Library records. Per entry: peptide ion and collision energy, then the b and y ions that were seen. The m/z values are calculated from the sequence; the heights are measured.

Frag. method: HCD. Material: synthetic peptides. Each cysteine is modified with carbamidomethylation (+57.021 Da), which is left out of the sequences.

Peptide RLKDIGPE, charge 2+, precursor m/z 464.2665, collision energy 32
BEGIN PEAKS
148.06/3 <y1>
245.11/100 <y2>
257.16/2 <b4^2+>
270.19/3 <b2>
302.13/33 <y3>
342.21/2 <b6^2+>
390.74/8 <b7^2+>
398.29/9 <b3>
415.22/2 <y4>
513.31/83 <b4>
626.40/27 <b5>
658.34/1 <y6>
683.42/75 <b6>
END PEAKS

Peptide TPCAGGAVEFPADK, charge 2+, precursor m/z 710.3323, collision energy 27
BEGIN PEAKS
147.11/9 <y1>
199.11/19 <b2>
262.14/11 <y2>
333.18/5 <y3>
359.14/13 <b3>
430.18/23 <b4>
430.23/78 <y4>
487.20/7 <b5>
544.22/3 <b6>
577.30/30 <y5>
611.28/30 <y12^2+>
615.26/10 <b7>
659.81/100 <y13^2+>
706.34/21 <y6>
714.32/12 <b8>
805.41/18 <y7>
843.37/15 <b9>
876.45/9 <y8>
933.47/19 <y9>
990.49/72 <y10>
1061.53/35 <y11>
1158.52/2 <b12>
1221.56/27 <y12>
1273.55/3 <b13>
END PEAKS

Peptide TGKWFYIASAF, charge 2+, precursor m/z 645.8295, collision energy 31
BEGIN PEAKS
159.08/30 <b2>
166.09/100 <y1>
237.12/65 <y2>
287.17/9 <b3>
324.16/12 <y3>
392.19/9 <b6^2+>
395.19/11 <y4>
448.74/10 <b7^2+>
473.25/13 <b4>
484.26/6 <b8^2+>
527.77/9 <b9^2+>
620.32/21 <b5>
783.38/53 <b6>
896.47/39 <b7>
967.50/18 <b8>
1054.54/10 <b9>
END PEAKS

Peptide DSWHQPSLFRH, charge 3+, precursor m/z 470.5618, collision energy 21
BEGIN PEAKS
156.08/26 <y1>
203.07/28 <b2>
230.13/12 <y3^2+>
286.67/12 <y4^2+>
312.18/9 <y2>
327.64/7 <b5^2+>
376.16/6 <b6^2+>
378.71/31 <y6^2+>
389.15/2 <b3>
419.68/36 <b7^2+>
442.74/7 <y7^2+>
459.25/87 <y3>
476.22/11 <b8^2+>
511.27/62 <y8^2+>
526.20/7 <b4>
572.33/67 <y4>
604.31/100 <y9^2+>
627.80/29 <b10^2+>
647.83/11 <y10^2+>
654.26/28 <b5>
659.36/19 <y5>
756.42/21 <y6>
838.35/12 <b7>
884.47/6 <y7>
951.43/3 <b8>
END PEAKS

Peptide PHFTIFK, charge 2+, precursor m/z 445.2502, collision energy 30
BEGIN PEAKS
147.11/60 <y1>
235.12/100 <b2>
294.18/57 <y2>
382.19/11 <b3>
396.72/95 <y6^2+>
407.27/11 <y3>
483.24/15 <b4>
508.31/17 <y4>
596.32/15 <b5>
655.38/55 <y5>
743.39/7 <b6>
792.44/24 <y6>
END PEAKS

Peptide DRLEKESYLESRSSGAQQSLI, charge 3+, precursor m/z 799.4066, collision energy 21
BEGIN PEAKS
245.19/40 <y2>
904.94/40 <b16^2+>
968.97/100 <b17^2+>
1033.00/80 <b18^2+>
1076.52/100 <b19^2+>
1133.06/40 <b20^2+>
END PEAKS

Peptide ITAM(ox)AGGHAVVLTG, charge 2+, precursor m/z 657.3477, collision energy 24
BEGIN PEAKS
177.09/62 <y2>
215.14/30 <b2>
286.18/2 <b3>
290.17/29 <y3>
378.18/2 <b8^2+>
389.24/10 <y4>
413.70/13 <b9^2+>
433.21/5 <b4>
463.23/44 <b10^2+>
504.25/6 <b5>
512.77/100 <b11^2+>
550.28/6 <y12^2+>
569.31/34 <b12^2+>
600.81/2 <y13^2+>
619.83/37 <b13^2+>
753.43/2 <y8>
755.35/3 <b8>
826.39/7 <b9>
881.48/4 <y10>
925.46/42 <b10>
1024.52/72 <b11>
1028.52/4 <y11>
1099.56/8 <y12>
1137.61/35 <b12>
1200.60/3 <y13>
END PEAKS

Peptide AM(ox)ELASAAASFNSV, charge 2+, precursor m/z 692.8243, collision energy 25
BEGIN PEAKS
118.09/17 <y1>
205.12/100 <y2>
219.08/60 <b2>
319.16/68 <y3>
348.12/95 <b3>
461.21/91 <b4>
466.23/29 <y4>
532.24/79 <b5>
553.26/58 <y5>
619.28/38 <b6>
624.30/52 <y6>
690.31/61 <b7>
695.34/47 <y7>
761.35/67 <b8>
766.37/19 <y8>
832.39/60 <b9>
853.41/22 <y9>
919.42/27 <b10>
924.44/16 <y10>
END PEAKS

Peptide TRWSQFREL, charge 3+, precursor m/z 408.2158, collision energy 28
BEGIN PEAKS
132.10/47 <y1>
258.16/29 <b2>
417.25/25 <y3>
444.24/13 <b3>
481.75/4 <b7^2+>
531.27/24 <b4>
546.27/10 <b8^2+>
561.30/8 <y8^2+>
564.31/100 <y4>
659.33/10 <b5>
692.37/19 <y5>
779.40/3 <y6>
END PEAKS

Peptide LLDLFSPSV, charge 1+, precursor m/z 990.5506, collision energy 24
BEGIN PEAKS
302.17/39 <y3>
342.20/13 <b3>
389.20/48 <y4>
455.29/10 <b4>
536.27/14 <y5>
602.35/33 <b5>
649.36/6 <y6>
689.39/100 <b6>
764.38/7 <y7>
786.44/4 <b7>
873.47/10 <b8>
END PEAKS

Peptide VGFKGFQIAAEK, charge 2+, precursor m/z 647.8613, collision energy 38
BEGIN PEAKS
147.11/69 <y1>
157.10/15 <b2>
304.17/3 <b3>
347.19/56 <y3>
382.71/14 <b7^2+>
418.23/69 <y4>
432.26/4 <b4>
489.28/12 <b5>
496.28/31 <y9^2+>
531.31/26 <y5>
659.37/18 <y6>
764.41/47 <b7>
806.44/16 <y7>
863.46/100 <y8>
877.49/12 <b8>
948.53/5 <b9>
991.56/32 <y9>
1138.63/4 <y10>
END PEAKS

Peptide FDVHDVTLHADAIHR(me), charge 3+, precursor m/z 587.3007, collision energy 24
BEGIN PEAKS
189.13/27 <y1>
263.10/38 <b2>
326.19/11 <y2>
348.69/9 <y6^2+>
362.17/13 <b3>
417.22/56 <y7^2+>
439.28/13 <y3>
473.76/11 <y8^2+>
499.23/22 <b4>
510.31/24 <y4>
524.29/11 <y9^2+>
532.76/80 <b9^2+>
568.28/40 <b10^2+>
573.82/29 <y10^2+>
614.26/16 <b5>
625.34/69 <y5>
625.79/33 <b11^2+>
631.34/84 <y11^2+>
661.31/20 <b12^2+>
696.38/91 <y6>
699.87/100 <y12^2+>
713.33/11 <b6>
749.40/38 <y13^2+>
786.38/11 <b14^2+>
806.91/16 <y14^2+>
814.37/9 <b7>
833.44/11 <y7>
927.46/22 <b8>
END PEAKS